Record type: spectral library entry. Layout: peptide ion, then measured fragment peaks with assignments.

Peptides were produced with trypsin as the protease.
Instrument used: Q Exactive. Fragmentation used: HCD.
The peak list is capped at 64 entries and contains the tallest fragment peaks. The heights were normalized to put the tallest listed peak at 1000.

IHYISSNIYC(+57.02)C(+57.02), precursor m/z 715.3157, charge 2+
```text
mz 110.071 int 51 annotation immonium H
mz 116.017 int 41
mz 120.081 int 37
mz 133.043 int 311 annotation immonium C(cam)
mz 136.076 int 443 annotation immonium Y
mz 162.022 int 96
mz 166.062 int 46
mz 175.119 int 84
mz 178.064 int 26
mz 179.049 int 519 annotation y1
mz 181.097 int 163
mz 223.154 int 30 annotation a2
mz 234.123 int 28
mz 251.151 int 211 annotation b2
mz 277.031 int 30
mz 296.105 int 64 annotation int. YC(+57.02)-CO
mz 301.128 int 30 annotation int. HY
mz 302.098 int 47
mz 305.026 int 49
mz 305.160 int 34
mz 307.075 int 59
mz 315.166 int 35 annotation int. SNI
mz 321.069 int 248 annotation y2-H2O
mz 322.052 int 155
mz 324.102 int 253 annotation int. YC(+57.02)
mz 339.080 int 1000 annotation y2
mz 394.143 int 45
mz 401.168 int 82
mz 402.198 int 30 annotation int. ISSN
mz 408.206 int 38 annotation b7^2
mz 414.214 int 401 annotation b3
mz 442.210 int 29
mz 469.257 int 286
mz 472.239 int 27
mz 482.151 int 25
mz 499.300 int 31 annotation a4
mz 502.143 int 163 annotation y3
mz 527.298 int 146 annotation b4
mz 565.261 int 34
mz 581.220 int 41
mz 596.318 int 31 annotation b5-H2O
mz 599.228 int 39
mz 613.326 int 25
mz 614.330 int 85 annotation b5
mz 678.348 int 55
mz 680.284 int 27
mz 683.350 int 49 annotation b6-H2O
mz 697.313 int 31
mz 698.296 int 48
mz 701.361 int 36 annotation b6
mz 702.323 int 47
mz 776.388 int 34
mz 787.413 int 49 annotation a7
mz 797.395 int 163 annotation b7-H2O
mz 815.406 int 423 annotation b7
mz 900.497 int 90 annotation a8
mz 910.464 int 39
mz 911.473 int 40
mz 928.491 int 496 annotation b8
mz 978.471 int 55
mz 1063.564 int 44 annotation a9
mz 1074.529 int 27 annotation b9-NH3
mz 1091.554 int 167 annotation b9
mz 1251.564 int 27
```
Confidence: almost certain

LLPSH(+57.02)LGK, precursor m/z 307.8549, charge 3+
```text
mz 101.072 int 58
mz 110.072 int 160 annotation immonium H
mz 120.081 int 435
mz 127.087 int 57
mz 129.103 int 404 annotation y1-H2O
mz 130.087 int 269 annotation y1-NH3
mz 131.118 int 63
mz 136.076 int 157
mz 141.103 int 73
mz 144.081 int 91
mz 147.113 int 404 annotation y1
mz 157.097 int 88
mz 167.093 int 223
mz 169.170 int 54
mz 171.149 int 142
mz 175.119 int 338
mz 183.113 int 56
mz 185.165 int 120
mz 186.124 int 137 annotation y2-H2O
mz 197.165 int 54
mz 199.181 int 1000 annotation a2
mz 204.135 int 189 annotation y2
mz 227.176 int 187 annotation b2
mz 228.134 int 55
mz 242.150 int 145
mz 244.166 int 167
mz 251.150 int 61
mz 256.152 int 79 annotation y4^2
mz 257.161 int 76
mz 258.145 int 143
mz 275.171 int 114
mz 282.121 int 237
mz 286.213 int 94
mz 288.203 int 103
mz 299.669 int 114 annotation y5^2
mz 311.675 int 66
mz 317.219 int 72 annotation y3
mz 322.188 int 115
mz 339.190 int 71 annotation y6-H2O^2
mz 348.196 int 523 annotation y6^2
mz 355.197 int 105
mz 361.162 int 66 annotation int. PSH(+57.02)-H2O
mz 379.174 int 53 annotation int. PSH(+57.02)
mz 387.273 int 148
mz 388.256 int 294
mz 390.214 int 59
mz 395.204 int 135 annotation int. SH(+57.02)L
mz 397.248 int 92
mz 399.211 int 56
mz 402.248 int 104
mz 403.235 int 67
mz 452.226 int 62 annotation int. SH(+57.02)LG
mz 469.256 int 72
mz 484.289 int 147
mz 501.326 int 433
mz 502.337 int 132
mz 511.301 int 119 annotation y4
mz 512.296 int 115
mz 514.325 int 99
mz 516.315 int 76
mz 567.288 int 56
mz 598.332 int 337 annotation y5
mz 610.366 int 88
mz 695.381 int 68 annotation y6
```
Confidence: highly likely